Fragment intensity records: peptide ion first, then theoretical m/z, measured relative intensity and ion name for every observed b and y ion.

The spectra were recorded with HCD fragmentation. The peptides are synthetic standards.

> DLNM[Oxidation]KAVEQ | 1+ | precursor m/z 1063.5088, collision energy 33
689.329,1.00 "b6"
343.161,0.99 "b3"
490.197,0.74 "b4"
788.397,0.51 "b7"
574.320,0.44 "y5"
618.292,0.26 "b5"
229.118,0.20 "b2"
917.440,0.20 "b8"
721.355,0.10 "y6"
147.076,0.05 "y1"
948.482,0.05 "y8"

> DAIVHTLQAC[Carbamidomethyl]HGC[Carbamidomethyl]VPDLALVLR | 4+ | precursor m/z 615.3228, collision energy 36
500.355,1.00 "y4"
571.393,0.84 "y5"
387.271,0.82 "y3"
732.330,0.51 "b13++"
300.155,0.45 "b3"
887.904,0.43 "b16++"
175.119,0.37 "y1"
684.477,0.31 "y6"
288.203,0.29 "y2"
781.864,0.25 "b14++"
896.556,0.17 "y8"
799.504,0.15 "y7"
536.283,0.13 "b5"
187.071,0.12 "b2"
637.330,0.12 "b6"
652.314,0.12 "b12++"
448.782,0.07 "y8++"
878.473,0.07 "b8"
250.681,0.04 "y4++"
399.224,0.04 "b4"
623.803,0.04 "b11++"
750.414,0.03 "b7"
949.510,0.03 "b9"

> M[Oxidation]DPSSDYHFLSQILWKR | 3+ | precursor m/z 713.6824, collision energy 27
938.989,1.00 "y15++"
263.070,0.52 "b2"
890.462,0.13 "y14++"
745.917,0.11 "y11++"
175.119,0.10 "y1"
846.946,0.10 "y13++"
996.502,0.09 "y16++"
602.377,0.07 "y4"
930.552,0.07 "y7"
489.293,0.06 "y3"
1043.636,0.06 "y8"
1190.704,0.06 "y9"
715.461,0.04 "y5"
664.385,0.03 "y10++"
803.430,0.03 "y12++"
303.214,0.02 "y2"
360.122,0.02 "b3"
595.856,0.02 "y9++"
605.248,0.02 "b10++"
843.520,0.02 "y6"
1327.763,0.02 "y10"
447.154,0.01 "b4"
548.706,0.01 "b9++"
649.213,0.01 "b6"
712.793,0.01 "b12++"
769.335,0.01 "b13++"
812.277,0.01 "b7"

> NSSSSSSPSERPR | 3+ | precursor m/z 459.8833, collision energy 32
588.784,1.00 "y11++"
545.268,0.91 "y10++"
501.752,0.66 "y9++"
458.236,0.45 "y8++"
632.300,0.29 "y12++"
414.720,0.21 "y7++"
202.082,0.18 "b2"
371.204,0.14 "y6++"
272.172,0.12 "y2"
428.273,0.10 "y3"
741.400,0.09 "y6"
175.119,0.05 "y1"
828.432,0.03 "y7"
915.464,0.03 "y8"

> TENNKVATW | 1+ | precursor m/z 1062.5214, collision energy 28
686.347,1.00 "b6"
757.384,0.66 "b7"
858.432,0.48 "b8"
587.278,0.34 "b5"
459.183,0.16 "b4"
832.431,0.08 "y7"
604.345,0.07 "y5"
231.098,0.04 "b2"
345.140,0.04 "b3"
718.388,0.04 "y6"

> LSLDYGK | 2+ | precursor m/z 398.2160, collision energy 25
682.341,1.00 "y6"
595.309,0.55 "y5"
367.198,0.26 "y3"
201.123,0.23 "b2"
482.225,0.20 "y4"
204.134,0.10 "y2"
147.113,0.03 "y1"
298.158,0.02 "y5++"

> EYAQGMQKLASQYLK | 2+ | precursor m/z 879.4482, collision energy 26
733.395,1.00 "y13++"
1266.688,0.62 "y11"
697.877,0.45 "y12++"
709.388,0.43 "y6"
822.472,0.40 "y7"
638.351,0.38 "y5"
950.567,0.38 "y8"
260.197,0.37 "y2"
814.927,0.34 "y14++"
147.113,0.33 "y1"
423.260,0.33 "y3"
1078.625,0.32 "y9"
1120.546,0.26 "b10"
749.853,0.25 "b13++"
1049.508,0.24 "b9"
293.113,0.19 "b2"
1209.666,0.17 "y10"
633.847,0.15 "y11++"
364.150,0.14 "b3"
492.209,0.14 "b4"
808.329,0.14 "b7"
1335.636,0.14 "b12"
668.322,0.12 "b12++"
551.319,0.07 "y4"
806.395,0.06 "b14++"
936.424,0.06 "b8"
1394.746,0.06 "y12"
604.292,0.05 "b11++"
680.271,0.05 "b6"
560.776,0.04 "b10++"

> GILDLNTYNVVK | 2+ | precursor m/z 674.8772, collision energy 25
837.446,1.00 "y7"
1065.557,0.99 "y9"
171.113,0.73 "b2"
589.824,0.56 "y10++"
399.224,0.54 "b4"
950.531,0.53 "y8"
1178.642,0.43 "y10"
723.404,0.39 "y6"
284.197,0.37 "b3"
246.181,0.25 "y2"
622.356,0.25 "y5"
512.308,0.24 "b5"
147.113,0.21 "y1"
459.293,0.19 "y4"
345.250,0.09 "y3"
475.769,0.09 "y8++"
626.351,0.04 "b6"
1103.573,0.04 "b10"
727.398,0.03 "b7"
1202.642,0.03 "b11"
533.282,0.02 "y9++"
646.366,0.02 "y11++"
890.462,0.01 "b8"
1004.505,0.01 "b9"

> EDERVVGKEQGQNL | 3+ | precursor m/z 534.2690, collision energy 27
735.353,1.00 "b13++"
132.102,0.49 "y1"
728.357,0.40 "b6"
246.145,0.37 "y2"
678.331,0.34 "b12++"
614.302,0.27 "b11++"
629.289,0.23 "b5"
585.791,0.11 "b10++"
873.442,0.11 "y8"
785.379,0.10 "b7"
364.682,0.06 "b6++"
245.077,0.04 "b2"
521.762,0.04 "b9++"
530.221,0.04 "b4"
315.148,0.03 "b5++"
431.225,0.03 "y4"
437.225,0.03 "y8++"
913.474,0.03 "b8"
1042.516,0.01 "b9"